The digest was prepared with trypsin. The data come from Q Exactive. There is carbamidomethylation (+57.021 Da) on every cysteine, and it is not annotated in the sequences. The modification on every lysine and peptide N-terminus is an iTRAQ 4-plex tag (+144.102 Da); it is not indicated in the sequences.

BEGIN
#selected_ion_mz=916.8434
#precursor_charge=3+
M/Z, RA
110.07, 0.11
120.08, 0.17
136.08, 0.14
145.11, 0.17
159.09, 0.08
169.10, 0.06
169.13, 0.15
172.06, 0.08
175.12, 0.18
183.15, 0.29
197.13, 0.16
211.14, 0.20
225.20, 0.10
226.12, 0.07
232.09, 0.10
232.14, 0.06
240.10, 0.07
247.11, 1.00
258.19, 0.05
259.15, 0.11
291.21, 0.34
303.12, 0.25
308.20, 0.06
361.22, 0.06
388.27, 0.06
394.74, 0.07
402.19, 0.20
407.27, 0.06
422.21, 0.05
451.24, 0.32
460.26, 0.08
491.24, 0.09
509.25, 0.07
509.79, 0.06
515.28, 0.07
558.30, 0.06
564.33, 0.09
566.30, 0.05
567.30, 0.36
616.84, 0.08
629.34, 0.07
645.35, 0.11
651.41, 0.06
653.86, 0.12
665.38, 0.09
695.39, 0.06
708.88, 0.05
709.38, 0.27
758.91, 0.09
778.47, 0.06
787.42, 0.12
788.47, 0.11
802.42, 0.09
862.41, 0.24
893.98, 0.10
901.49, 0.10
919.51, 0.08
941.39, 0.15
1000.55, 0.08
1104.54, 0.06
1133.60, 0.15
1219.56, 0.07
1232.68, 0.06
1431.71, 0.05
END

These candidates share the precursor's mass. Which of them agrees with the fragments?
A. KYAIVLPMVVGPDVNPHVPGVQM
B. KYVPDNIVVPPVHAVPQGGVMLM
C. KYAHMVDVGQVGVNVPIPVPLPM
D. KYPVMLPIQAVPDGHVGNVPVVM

Choice C (KYAHMVDVGQVGVNVPIPVPLPM).

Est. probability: 99%
Ions assigned:
imm. H	110.07
imm. Y	136.08
whole tag	145.11
int VP-CO	169.13
int PI-CO	183.15
int VP	197.13
int PI	211.14
y2+	247.11
int PIP	308.20
b4++	394.74
int VPIP	407.27
b5++	460.26
b6++	509.79
b7-H2O++	558.30
b7++	567.30
b8++	616.84
b9++	645.35
b3+	651.41
b10++	709.38
b11++	758.91
b12++	787.42
b4+	788.47
b14++	893.98
b5-H2O+	901.49
b5+	919.51
b6-H2O+	1000.55
b7+	1133.60
b8+	1232.68